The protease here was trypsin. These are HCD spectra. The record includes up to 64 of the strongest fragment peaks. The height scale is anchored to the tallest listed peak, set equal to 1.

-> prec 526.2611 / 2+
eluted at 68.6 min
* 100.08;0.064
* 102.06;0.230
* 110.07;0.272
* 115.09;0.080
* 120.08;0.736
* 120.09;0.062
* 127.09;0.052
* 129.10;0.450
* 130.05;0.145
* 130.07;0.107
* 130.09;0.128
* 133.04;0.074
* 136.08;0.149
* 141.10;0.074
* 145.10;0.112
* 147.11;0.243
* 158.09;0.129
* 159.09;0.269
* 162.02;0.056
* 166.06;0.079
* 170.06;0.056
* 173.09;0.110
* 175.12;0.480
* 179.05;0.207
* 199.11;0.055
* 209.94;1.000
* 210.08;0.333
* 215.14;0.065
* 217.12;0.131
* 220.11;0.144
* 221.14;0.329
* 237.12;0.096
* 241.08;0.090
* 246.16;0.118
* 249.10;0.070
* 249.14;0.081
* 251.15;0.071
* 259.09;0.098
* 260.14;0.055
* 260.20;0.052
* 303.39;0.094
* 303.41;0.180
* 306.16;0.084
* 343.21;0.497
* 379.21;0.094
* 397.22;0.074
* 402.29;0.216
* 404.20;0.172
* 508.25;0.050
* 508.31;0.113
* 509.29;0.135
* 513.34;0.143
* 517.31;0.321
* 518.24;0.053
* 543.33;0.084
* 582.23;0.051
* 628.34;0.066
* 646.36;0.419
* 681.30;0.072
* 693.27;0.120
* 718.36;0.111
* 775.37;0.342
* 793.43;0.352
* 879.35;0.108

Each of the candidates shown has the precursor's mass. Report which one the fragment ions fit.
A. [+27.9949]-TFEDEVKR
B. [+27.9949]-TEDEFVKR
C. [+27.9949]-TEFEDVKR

The peptide is [+27.9949]-TEFEDVKR (C). In terms of matched b and y ions, the counts are 4 for A, 6 for B and 8 for C.

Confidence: good
Ion assignments: {"y(1)": 175.12, "y(3)": 402.29, "y(4)": 517.31, "y(5)": 646.36, "y(6)": 793.43, "y(6)^2": 397.22, "b(1)": 130.05, "b(2)": 259.09, "y(1)-NH3": 158.09, "y(5)-H2O": 628.34, "b(2)-H2O": 241.08, "a(1)": 102.06, "Imm-F": 120.08}